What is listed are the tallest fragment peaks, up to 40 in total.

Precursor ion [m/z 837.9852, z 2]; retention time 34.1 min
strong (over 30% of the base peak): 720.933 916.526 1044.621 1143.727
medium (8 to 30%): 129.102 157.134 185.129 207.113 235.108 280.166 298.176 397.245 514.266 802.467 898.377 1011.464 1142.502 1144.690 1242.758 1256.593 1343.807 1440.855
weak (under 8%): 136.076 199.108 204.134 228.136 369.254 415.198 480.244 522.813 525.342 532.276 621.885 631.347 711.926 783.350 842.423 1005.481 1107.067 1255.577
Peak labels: 916.526 = y8, 1044.621 = y9, 522.813 = y9++, 1242.758 = y11, 621.885 = y11++, 1343.807 = y12, 1440.855 = y13, 720.933 = y13++, 802.467 = y14++, 235.108 = b2, 532.276 = b5, 631.347 = b6, 711.926 = y13-H2O++, 415.198 = b4-H2O, 514.266 = b5-H2O, 207.113 = a2, 199.108 = internal PT, 280.166 = internal PTV-H2O, 298.176 = internal PTV, 397.245 = internal PTVV, 525.342 = internal PTVVK, 136.076 = Imm-Y
Top hit: AYPTVVKPVFEVIGR
Reliability: almost certain
Mods: none | Elemental formula: C80H127N19O20 | Error: +3.2 ppm | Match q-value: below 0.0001 | Species: Cellulophaga lytica | Order not fixed by the main ion series: P8-R15
Likely interfering peptide: ALLNFQKPDKVIMIDSTDFEGK (3+, m/z 837.11): 185.129 = b2, 204.134 = y2, 480.244 = y4, 783.350 = y7, 898.377 = y8, 1011.464 = y9, 1142.502 = y10

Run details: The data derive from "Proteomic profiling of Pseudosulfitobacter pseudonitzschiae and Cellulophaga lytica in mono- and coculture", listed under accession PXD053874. Species in the dataset: Cellulophaga lytica and Pseudosulfitobacter pseudonitzschiae. The study examines how coculture on agar affects the proteomes of the marine bacteria Pseudosulfitobacter pseudonitzschiae SW and Cellulophaga lytica PlyA2, which interact through microbial hitchhiking. Monocultures of each strain and cocultures were grown on rich marine agar, with four biological replicate plates per condition, and analysed by label-free shotgun proteomics. Digest: trypsin. For these measurements the instrument was Orbitrap Exploris 480 and fragmentation was done by HCD.